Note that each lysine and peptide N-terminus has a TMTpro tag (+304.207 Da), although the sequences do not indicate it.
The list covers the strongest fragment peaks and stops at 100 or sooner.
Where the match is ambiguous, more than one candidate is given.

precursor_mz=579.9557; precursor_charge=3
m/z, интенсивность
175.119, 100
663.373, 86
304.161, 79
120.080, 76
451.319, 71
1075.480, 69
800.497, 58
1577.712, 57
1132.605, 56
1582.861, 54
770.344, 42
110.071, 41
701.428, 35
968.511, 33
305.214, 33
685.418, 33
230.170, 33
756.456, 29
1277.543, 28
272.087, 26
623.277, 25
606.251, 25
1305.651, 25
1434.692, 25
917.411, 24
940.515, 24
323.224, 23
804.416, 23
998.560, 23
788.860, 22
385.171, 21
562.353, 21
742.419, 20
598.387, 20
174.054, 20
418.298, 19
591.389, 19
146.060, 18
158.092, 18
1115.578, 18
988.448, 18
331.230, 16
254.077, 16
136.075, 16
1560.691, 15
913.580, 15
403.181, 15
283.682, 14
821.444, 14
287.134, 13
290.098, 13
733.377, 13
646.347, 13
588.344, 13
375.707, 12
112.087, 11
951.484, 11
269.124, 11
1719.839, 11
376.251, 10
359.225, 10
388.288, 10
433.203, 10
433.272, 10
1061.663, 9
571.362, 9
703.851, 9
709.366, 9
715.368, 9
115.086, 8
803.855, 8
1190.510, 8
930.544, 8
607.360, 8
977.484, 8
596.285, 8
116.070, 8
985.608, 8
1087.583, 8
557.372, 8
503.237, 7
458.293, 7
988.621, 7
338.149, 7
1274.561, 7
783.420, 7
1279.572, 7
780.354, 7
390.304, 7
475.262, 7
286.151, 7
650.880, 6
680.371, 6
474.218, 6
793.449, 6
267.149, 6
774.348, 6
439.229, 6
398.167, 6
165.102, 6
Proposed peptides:
  RSDSAFFW[Trp->Kynurenin]EER: 0.90
Mods: oxidation to kynurenine on W8 | Elemental formula: C71[13C]7H113N19[15N]2O24 | Theoretical neutral mass: 1736.8443 Da | Error: +0.6 ppm | Explained intensity: 46% | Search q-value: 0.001 | Measured neutral mass: 1736.845 Da
What each peak is: [(175.119, "y_1"), (304.161, "y_2"), (433.203, "y_3"), (623.277, "y_4"), (770.344, "y_5"), (917.411, "y_6"), (988.448, "y_7"), (1075.480, "y_8"), (1190.510, "y_9"), (1277.543, "y_10"), (663.373, "b_3"), (375.707, "b_4++"), (821.444, "b_5"), (968.511, "b_6"), (1115.578, "b_7"), (1305.651, "b_8"), (1434.692, "b_9"), (158.092, "y_1-NH3"), (286.151, "y_2-H2O"), (287.134, "y_2-NH3"), (606.251, "y_4-NH3"), (646.347, "b_3-NH3"), (733.377, "b_4-NH3"), (804.416, "b_5-NH3"), (951.484, "b_6-NH3"), (793.449, "a_5"), (940.515, "a_6"), (1087.583, "a_7"), (272.087, "internal SDS-H2O"), (290.098, "internal SDS"), (112.087, "immonium R-NH3"), (120.080, "immonium F"), (305.214, "tag ion")]

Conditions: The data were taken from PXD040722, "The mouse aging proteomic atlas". The sample was taken from Mus musculus. Recorded for this sample: strain: C57BL/6J; genotype: wild type; mixed in run: ages 6, 15, 24 and 30 months. The protease here was trypsin. The peptides were measured on Orbitrap Fusion Lumos.